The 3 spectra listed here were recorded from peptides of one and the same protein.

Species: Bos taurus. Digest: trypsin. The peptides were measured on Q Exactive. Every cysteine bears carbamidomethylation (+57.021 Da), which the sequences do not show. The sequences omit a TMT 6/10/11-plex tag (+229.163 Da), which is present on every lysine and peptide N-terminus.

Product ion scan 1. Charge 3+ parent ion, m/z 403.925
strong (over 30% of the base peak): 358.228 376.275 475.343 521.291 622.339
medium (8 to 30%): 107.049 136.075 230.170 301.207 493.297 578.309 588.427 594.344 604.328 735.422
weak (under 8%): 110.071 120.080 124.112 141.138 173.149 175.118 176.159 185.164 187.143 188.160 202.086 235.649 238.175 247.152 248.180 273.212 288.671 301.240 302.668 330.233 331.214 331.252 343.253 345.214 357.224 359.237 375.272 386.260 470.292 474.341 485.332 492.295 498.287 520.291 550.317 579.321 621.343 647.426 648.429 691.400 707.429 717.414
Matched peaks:
Imm-Y	136.075
cleaved tag	230.170
y2 2+	238.175
a1	273.212
b1	301.207
a2	330.233
b2	358.228
y1	376.275
y2	475.343
a3	493.297
b3	521.291
y3	588.427
a4	594.344
b4-H2O	604.328
b4	622.339
a5	707.429
b5-H2O	717.414
b5	735.422
Peptide: AGYTLVK, probability 99%

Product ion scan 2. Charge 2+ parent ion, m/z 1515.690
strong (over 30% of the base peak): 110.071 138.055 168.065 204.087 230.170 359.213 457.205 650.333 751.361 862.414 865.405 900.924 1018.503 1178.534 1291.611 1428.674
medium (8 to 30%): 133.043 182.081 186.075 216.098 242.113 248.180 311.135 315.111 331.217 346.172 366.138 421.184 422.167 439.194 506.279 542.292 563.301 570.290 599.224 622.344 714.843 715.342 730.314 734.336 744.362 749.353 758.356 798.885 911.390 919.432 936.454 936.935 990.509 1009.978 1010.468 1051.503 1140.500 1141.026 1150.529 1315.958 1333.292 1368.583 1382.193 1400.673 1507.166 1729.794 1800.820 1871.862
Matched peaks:
Imm-H	110.071
Imm-C(cam)	133.043
y1	182.081
internal SQ	216.098
cleaved tag	230.170
internal GSP	242.113
internal CPG	315.111
a1	331.217
b1	359.213
internal HSVD	439.194
internal PGSSQ	457.205
b2	506.279
b3	563.301
internal PGSSQL	570.290
b4	650.333
y7-NH3	734.336
y7	751.361
b13-H2O 2+	798.885
b6	862.414
b14 2+	865.405
b15 2+	900.924
y8	911.390
b7	919.432
a8	990.509
b17 2+	1009.978
b8	1018.503
b18-H2O 2+	1051.503
b9	1178.534
b10	1291.611
a11	1400.673
b11	1428.674
precursor-NH3 2+	1507.166
b14	1729.794
b15	1800.820
b16	1871.862
Peptide: EFGSPDGVCLHSVDAAFTCPGSSQLY, probability 99%

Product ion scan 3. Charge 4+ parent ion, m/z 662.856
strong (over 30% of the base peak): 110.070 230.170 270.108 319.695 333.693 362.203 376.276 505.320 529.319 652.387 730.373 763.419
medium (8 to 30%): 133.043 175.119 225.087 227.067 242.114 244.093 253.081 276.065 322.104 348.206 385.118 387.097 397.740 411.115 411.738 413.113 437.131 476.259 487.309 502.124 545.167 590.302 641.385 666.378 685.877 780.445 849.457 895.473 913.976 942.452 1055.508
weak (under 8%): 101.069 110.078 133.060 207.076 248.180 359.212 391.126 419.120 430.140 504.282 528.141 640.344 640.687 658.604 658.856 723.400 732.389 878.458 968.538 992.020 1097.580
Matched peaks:
Imm-H	110.070
y1	175.119
cleaved tag	230.170
internal EGG	244.093
b4 2+	333.693
b1	359.212
b5 2+	362.203
b6 2+	411.738
b7 2+	476.259
y4	504.282
b3	529.319
b10 2+	590.302
internal AKPD	641.385
precursor-NH3 4+	658.604
precursor-NH3 4+ 13C	658.856
b4	666.378
y10 2+	685.877
b5	723.400
y6	730.373
y14 2+	849.457
y15 2+	913.976
y8	942.452
y17 2+	992.020
Peptide: ELGHGVEGGNVAKPDPEVTER, probability 99%

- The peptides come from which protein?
  Hemopexin (HPX, Q3SZV7).

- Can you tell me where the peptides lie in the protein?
  ELGHGVEGGNVAKPDPEVTER (31-51), AGYTLVK (326-332), EFGSPDGVCLHSVDAAFTCPGSSQLY (341-366).

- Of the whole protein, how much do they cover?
  Together they cover 54 out of 459 residues (12%).